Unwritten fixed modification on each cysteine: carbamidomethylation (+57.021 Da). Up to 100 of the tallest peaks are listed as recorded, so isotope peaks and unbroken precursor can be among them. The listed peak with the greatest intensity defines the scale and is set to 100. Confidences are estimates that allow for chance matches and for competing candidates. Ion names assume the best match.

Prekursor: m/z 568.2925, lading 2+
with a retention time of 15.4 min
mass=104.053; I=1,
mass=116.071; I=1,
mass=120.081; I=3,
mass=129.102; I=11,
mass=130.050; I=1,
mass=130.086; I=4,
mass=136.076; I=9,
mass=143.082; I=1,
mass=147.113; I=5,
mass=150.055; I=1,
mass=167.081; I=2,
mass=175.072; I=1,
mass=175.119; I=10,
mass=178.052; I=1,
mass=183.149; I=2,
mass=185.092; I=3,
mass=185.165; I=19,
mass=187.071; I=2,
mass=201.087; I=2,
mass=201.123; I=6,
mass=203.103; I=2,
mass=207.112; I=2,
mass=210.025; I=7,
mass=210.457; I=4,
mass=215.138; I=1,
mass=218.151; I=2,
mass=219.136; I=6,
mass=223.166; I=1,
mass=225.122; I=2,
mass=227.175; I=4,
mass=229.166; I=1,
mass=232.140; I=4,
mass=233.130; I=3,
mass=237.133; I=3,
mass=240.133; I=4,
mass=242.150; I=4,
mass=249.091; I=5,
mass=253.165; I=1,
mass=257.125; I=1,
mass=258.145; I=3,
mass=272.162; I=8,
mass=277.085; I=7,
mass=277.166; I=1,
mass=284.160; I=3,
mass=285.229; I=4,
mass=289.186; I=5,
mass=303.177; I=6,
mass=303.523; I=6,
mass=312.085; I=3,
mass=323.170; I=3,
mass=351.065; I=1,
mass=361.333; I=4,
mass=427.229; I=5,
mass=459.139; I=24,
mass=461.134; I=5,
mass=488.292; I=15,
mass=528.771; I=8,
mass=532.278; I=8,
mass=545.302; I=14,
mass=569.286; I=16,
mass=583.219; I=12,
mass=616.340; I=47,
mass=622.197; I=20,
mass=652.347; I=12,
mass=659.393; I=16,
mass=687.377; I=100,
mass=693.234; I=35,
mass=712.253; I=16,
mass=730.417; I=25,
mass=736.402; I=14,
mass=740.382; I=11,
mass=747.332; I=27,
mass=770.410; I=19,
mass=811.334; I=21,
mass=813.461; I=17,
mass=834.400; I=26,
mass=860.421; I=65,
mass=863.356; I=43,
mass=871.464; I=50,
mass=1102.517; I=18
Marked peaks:
ion	m/z
imm(M)	104.053
y1+	175.119
b2+	201.123
b3-H2O+	284.160
y2+	303.177
y4+	545.302
y5+	616.340
y6+	687.377
y7-CH4SO+	770.410
y8-CH4SO+	871.464
Plausible peptides: {"SLTM[Oxidation]AALEQR": "secure, 99%"}
Modified residues: oxidation on M4; Elemental formula: C46H82N14O17S; Precursor mass error: +0.1 ppm; Share of listed intensity explained: 29%; Bond coverage: 6 of 9; Source protein: Citrate synthase (CHLRE_12g514750v5, A8JHC9); Position in protein: 454-463; Measured neutral mass: 1134.570 Da; Stretches of unproven order: S1-L2, T3-M4, L7-E8

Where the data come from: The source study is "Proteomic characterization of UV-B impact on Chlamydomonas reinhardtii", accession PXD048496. Sample source (organism): Chlamydomonas reinhardtii. Recorded for this sample: material: cells, membrane-enriched pellet; treatment: UV-B; time: 16 h; medium: High Salt Medium. The sample was digested using trypsin. Mass spectrometer: Q Exactive HF.